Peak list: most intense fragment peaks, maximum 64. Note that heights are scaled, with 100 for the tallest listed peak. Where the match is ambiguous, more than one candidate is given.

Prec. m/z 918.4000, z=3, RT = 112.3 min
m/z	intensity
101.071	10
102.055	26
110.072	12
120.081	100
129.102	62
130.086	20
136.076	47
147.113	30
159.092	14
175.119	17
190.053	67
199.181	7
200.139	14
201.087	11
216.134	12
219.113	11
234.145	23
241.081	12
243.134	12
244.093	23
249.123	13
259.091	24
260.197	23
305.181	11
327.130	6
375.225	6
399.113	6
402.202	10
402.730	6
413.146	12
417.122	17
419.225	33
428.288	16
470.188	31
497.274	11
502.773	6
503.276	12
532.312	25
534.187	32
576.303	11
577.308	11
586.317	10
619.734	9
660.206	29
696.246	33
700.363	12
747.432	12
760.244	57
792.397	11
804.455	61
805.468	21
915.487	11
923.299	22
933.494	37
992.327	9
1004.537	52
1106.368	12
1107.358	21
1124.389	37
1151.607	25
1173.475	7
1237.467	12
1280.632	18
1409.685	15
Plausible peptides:
- TMEDM[Oxidation]NEYSNIEEFAEGSKINASK [70%]
- TM[Oxidation]EDMNEYSNIEEFAEGSKINASK [25%]
Localization is not certain.
Taxon: Homo sapiens
Explained peaks, taking the likeliest candidate: 102.055 [E immonium], 120.081 [F immonium], 129.102 [y1-H2O], 130.086 [y1-NH3], 136.076 [Y immonium], 147.113 [y1], 201.087 [internal AE], 216.134 [y2-H2O], 219.113 [internal FA], 234.145 [y2], 241.081 [internal EE-H2O], 243.134 [internal IE], 244.093 [internal NE], 259.091 [internal EE], 305.181 [y3], 402.202 [y4-NH3], 402.730 [y8++], 419.225 [y4], 502.773 [y10++], 532.312 [y5], 576.303 [y11++], 747.432 [y7], 804.455 [y8], 915.487 [y9-H2O], 933.494 [y9], 1004.537 [y10], 1151.607 [y11], 1280.632 [y12], 1409.685 [y13]

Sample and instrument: Organism: Homo sapiens. Recorded for this sample: strain: HUVEC (primary human umbilical vein endothelial cells); material: endothelial cells; treatment: interleukin 1-beta; extract: nuclear protein fraction; method: label-free DDA, Q Exactive. Fragmentation was carried out by HCD.